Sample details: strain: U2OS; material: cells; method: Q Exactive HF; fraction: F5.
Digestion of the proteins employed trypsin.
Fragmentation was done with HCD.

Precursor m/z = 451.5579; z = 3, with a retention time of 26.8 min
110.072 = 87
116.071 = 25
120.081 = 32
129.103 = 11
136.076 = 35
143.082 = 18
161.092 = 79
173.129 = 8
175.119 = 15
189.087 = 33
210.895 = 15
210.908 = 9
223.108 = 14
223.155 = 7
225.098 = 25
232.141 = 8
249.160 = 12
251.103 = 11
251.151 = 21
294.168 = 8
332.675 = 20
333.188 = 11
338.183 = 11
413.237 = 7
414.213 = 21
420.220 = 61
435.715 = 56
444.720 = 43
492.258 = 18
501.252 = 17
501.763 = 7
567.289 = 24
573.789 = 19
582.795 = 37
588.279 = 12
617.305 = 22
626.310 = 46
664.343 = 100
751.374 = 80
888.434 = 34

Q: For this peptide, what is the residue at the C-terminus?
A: Arginine [R].

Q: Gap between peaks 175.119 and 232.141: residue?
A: The residue matching the gap of 57.022 is glycine (G), residue mass 57.021.

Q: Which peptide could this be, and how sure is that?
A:
* TSYLHSPFSTGR: confident

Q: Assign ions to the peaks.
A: 175.119 -> y1, 232.141 -> y2, 333.188 -> y3, 420.220 -> y4, 567.289 -> y5, 664.343 -> y6, 332.675 -> y6++, 751.374 -> y7, 888.434 -> y8, 444.720 -> y8++, 582.795 -> y10++, 626.310 -> y11++, 189.087 -> b2, 435.715 -> y8-H2O++, 492.258 -> y9-H2O++, 573.789 -> y10-H2O++, 617.305 -> y11-H2O++, 161.092 -> a2, 223.108 -> SY-CO internal, 223.155 -> LH-CO internal, 225.098 -> HS internal, 251.103 -> SY internal, 251.151 -> LH internal, 338.183 -> LHS internal, 414.213 -> YLH internal, 110.072 -> immonium H, 120.081 -> immonium F, 136.076 -> immonium Y